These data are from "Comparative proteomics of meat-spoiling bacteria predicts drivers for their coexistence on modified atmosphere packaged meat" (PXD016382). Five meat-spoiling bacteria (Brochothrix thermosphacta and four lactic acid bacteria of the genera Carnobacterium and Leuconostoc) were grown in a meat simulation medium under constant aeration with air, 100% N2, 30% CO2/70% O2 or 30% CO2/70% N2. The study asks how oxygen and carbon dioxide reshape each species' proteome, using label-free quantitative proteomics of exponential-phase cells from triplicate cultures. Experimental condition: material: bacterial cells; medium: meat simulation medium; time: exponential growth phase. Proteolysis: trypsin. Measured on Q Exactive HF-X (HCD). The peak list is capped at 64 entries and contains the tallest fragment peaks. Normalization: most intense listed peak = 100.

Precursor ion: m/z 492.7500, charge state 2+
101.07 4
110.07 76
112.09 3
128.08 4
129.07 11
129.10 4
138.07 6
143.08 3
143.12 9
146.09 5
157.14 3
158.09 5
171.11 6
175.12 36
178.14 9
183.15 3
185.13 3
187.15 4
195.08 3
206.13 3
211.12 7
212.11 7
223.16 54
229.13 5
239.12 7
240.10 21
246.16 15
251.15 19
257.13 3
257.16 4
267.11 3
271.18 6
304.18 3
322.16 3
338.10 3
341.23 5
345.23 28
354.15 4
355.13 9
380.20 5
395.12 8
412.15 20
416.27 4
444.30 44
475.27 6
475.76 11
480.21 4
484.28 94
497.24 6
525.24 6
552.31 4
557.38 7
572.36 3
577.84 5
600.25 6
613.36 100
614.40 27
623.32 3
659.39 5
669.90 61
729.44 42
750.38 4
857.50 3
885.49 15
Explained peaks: 112.09 is immonium R-NH3, 143.12 is a2+, 158.09 is y1-NH3+, 171.11 is b2+, 175.12 is y1+, 322.16 is y2+, 600.25 is y4+, 750.38 is y6-CH4SO+
Interpretation: VATLYDM(+15.99)R
Probability correct: 0.90
PTMs: oxidation on M7
Elemental formula: C42H69N11O14S
Intensity explained: 8%
Bond coverage: 4 of 7
Precursor neutral mass: 983.485 Da